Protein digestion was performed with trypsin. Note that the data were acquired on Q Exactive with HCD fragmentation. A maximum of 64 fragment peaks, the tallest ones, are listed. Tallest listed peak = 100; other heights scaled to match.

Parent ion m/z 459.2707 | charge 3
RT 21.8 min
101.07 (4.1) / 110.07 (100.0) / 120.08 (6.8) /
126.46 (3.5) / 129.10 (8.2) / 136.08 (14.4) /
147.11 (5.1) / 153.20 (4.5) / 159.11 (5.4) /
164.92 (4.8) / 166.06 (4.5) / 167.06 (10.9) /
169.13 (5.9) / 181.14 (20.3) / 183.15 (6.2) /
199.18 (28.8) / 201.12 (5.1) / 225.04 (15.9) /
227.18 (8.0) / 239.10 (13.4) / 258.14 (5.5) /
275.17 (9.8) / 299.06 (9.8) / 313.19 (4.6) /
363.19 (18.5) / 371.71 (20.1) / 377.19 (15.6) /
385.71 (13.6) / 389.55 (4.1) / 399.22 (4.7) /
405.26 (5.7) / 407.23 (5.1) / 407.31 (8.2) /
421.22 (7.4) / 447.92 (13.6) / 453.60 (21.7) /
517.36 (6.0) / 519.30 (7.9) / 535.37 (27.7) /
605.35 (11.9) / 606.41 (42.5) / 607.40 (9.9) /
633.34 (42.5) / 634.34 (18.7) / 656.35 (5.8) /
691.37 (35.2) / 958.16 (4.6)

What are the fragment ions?
  101.07 imm(Q)
  110.07 imm(H)
  181.14 y1
  199.18 internal LL-CO
  227.18 internal LL
  313.19 internal AQL
  377.19 b6-NH3^2
  385.71 b6^2
  405.26 b3
  407.31 y3
  421.22 b7^2
  453.60 prec-NH3^3
  517.36 y4-H2O
  519.30 b4
  535.37 y4
  605.35 a5
  606.41 y5
  633.34 b5

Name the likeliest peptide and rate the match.
#1 R(+6)LENNHAQLLR(+6) (high, 99%)

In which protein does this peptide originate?
Caveolae-associated protein 2 (CAVIN2, O95810), residues 141 to 151.

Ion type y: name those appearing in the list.
y1, y3, y4 and y5.

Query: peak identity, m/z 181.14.
The m/z 181.14 peak is y1, meaning the last residue (R), charge 1+.